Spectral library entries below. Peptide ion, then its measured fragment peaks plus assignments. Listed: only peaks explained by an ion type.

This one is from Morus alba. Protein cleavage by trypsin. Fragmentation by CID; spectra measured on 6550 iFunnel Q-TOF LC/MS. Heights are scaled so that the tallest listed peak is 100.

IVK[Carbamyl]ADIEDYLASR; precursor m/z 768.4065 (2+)
72.08	55	V immonium
86.09	45	L/I immonium
185.16	47	a2
213.16	100	b2
262.15	21	y2
384.26	42	b3
446.27	21	y4
553.30	21	b5-NH3
609.33	45	y5
711.86	41	y12²⁺
724.36	19	y6
759.40	28	precursor-H2O²⁺
853.40	58	y7
1081.50	43	y9
1152.56	24	y10
Est. probability: 0.90